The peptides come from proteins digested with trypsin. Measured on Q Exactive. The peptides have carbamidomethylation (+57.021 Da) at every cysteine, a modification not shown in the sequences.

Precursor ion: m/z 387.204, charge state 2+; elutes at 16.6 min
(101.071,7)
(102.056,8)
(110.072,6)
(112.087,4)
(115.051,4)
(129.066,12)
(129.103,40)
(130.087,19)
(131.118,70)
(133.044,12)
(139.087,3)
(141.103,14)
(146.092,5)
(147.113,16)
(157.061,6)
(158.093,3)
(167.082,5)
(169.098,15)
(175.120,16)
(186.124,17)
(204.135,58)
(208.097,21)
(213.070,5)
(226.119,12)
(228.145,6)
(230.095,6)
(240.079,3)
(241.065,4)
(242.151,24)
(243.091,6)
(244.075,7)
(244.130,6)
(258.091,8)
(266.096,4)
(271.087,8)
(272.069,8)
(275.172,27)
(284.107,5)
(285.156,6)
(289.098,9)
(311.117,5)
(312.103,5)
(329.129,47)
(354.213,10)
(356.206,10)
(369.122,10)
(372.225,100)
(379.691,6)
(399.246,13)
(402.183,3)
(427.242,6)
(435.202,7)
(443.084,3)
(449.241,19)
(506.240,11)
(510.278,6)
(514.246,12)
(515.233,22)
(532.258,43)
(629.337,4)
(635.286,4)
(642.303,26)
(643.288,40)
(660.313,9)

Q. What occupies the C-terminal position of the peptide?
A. Lysine, i.e. K.

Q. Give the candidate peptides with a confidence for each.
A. LQCPAGK
Assignment confidence: high, 99%

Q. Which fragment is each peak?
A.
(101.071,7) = immonium Q
(102.056,8) = ?
(110.072,6) = ?
(112.087,4) = ?
(115.051,4) = ?
(129.066,12) = ?
(129.103,40) = y(1)-H2O+
(130.087,19) = y(1)-NH3+
(131.118,70) = ?
(133.044,12) = immonium C(cam)
(139.087,3) = ?
(141.103,14) = ?
(146.092,5) = ?
(147.113,16) = y(1)+
(157.061,6) = ?
(158.093,3) = ?
(167.082,5) = ?
(169.098,15) = ?
(175.120,16) = ?
(186.124,17) = y(2)-H2O+
(204.135,58) = y(2)+
(208.097,21) = ?
(213.070,5) = ?
(226.119,12) = int(PAG)
(228.145,6) = ?
(230.095,6) = ?
(240.079,3) = ?
(241.065,4) = ?
(242.151,24) = b(2)+
(243.091,6) = ?
(244.075,7) = ?
(244.130,6) = ?
(258.091,8) = ?
(266.096,4) = ?
(271.087,8) = ?
(272.069,8) = ?
(275.172,27) = y(3)+
(284.107,5) = ?
(285.156,6) = ?
(289.098,9) = ?
(311.117,5) = ?
(312.103,5) = ?
(329.129,47) = int(CPA)
(354.213,10) = y(4)-H2O+
(356.206,10) = ?
(369.122,10) = ?
(372.225,100) = y(4)+
(379.691,6) = ?
(399.246,13) = ?
(402.183,3) = b(3)+
(427.242,6) = ?
(435.202,7) = ?
(443.084,3) = ?
(449.241,19) = ?
(506.240,11) = ?
(510.278,6) = ?
(514.246,12) = ?
(515.233,22) = y(5)-NH3+
(532.258,43) = y(5)+
(629.337,4) = ?
(635.286,4) = ?
(642.303,26) = ?
(643.288,40) = y(6)-NH3+
(660.313,9) = y(6)+

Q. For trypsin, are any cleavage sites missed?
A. No, none.